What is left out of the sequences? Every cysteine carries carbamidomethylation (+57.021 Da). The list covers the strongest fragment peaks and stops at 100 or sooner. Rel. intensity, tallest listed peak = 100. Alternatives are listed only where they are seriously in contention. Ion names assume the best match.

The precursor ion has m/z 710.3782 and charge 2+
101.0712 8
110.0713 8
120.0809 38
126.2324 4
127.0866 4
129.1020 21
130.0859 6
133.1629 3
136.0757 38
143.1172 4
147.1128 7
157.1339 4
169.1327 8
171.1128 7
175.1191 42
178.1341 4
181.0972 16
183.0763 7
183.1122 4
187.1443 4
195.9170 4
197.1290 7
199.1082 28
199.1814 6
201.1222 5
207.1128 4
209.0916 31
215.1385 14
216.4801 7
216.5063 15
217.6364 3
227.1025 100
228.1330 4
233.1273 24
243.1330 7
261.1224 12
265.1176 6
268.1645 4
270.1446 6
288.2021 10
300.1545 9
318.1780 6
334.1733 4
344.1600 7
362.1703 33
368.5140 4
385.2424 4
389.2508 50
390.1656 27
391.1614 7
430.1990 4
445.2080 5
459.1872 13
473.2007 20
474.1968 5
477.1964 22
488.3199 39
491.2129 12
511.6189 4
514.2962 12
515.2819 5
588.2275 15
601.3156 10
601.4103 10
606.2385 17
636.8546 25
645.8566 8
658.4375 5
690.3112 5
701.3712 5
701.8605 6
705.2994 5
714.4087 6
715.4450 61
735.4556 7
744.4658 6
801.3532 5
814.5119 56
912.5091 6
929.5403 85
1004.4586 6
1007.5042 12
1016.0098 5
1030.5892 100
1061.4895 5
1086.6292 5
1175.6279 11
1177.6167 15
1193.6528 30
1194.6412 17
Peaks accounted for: {"y1 +R": 175.12, "y2 +I": 288.20, "y3 +T": 389.25, "y4 +V": 488.32, "y6 +NI": 715.45, "y7 +V": 814.51, "y8 +D": 929.54, "y9 +T": 1030.59, "y10 +Y": 1193.65, "y11²⁺ +P": 645.86, "b2 +[Formyl]-TP": 227.10, "b3 +Y": 390.17, "b4 +T": 491.21, "b5 +D": 606.24, "y8-NH3": 912.51, "y11-H2O²⁺": 636.85, "b2-H2O": 209.09, "b4-H2O": 473.20, "b5-H2O": 588.23, "a2": 199.11, "a3": 362.17, "prec-H2O²⁺": 701.37, "prec-NH3²⁺": 701.86, "internal-VT-H2O": 183.11, "internal-TI-CO": 187.14, "internal-TI-H2O": 197.13, "internal-VT": 201.12, "internal-TI": 215.14, "internal-NI": 228.13, "internal-PY-CO": 233.13, "internal-PY": 261.12, "internal-YT": 265.12, "internal-PYTD": 477.20, "internal-PYTDVN": 690.31, "imm Y": 136.08}
Top candidate: [Formyl]-TPYTDVNIVTIR
Match confidence: probable, 90%
Mods: formylation on the N-terminus
Elemental formula: C63H102N16O21
Calculated monoisotopic mass: 1418.7405 Da
Precursor mass error: +0.9 ppm
Share of listed intensity explained: 69%
Cleavages seen: 10 of 11
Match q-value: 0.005
Protein match: Isocitrate dehydrogenase [NAD] subunit alpha, mitochondrial (Idh3a, Q9D6R2)
Position in protein: 135-146
Observed mass: 1418.742 Da
Order not shown by the fragments: N7-I8

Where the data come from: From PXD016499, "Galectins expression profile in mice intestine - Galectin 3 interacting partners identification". Species sampled: Mus musculus. Experimental condition: strain: C57BL/6; material: jejunum enterocytes. Enzymatic digestion was performed using trypsin. Fragmentation = HCD.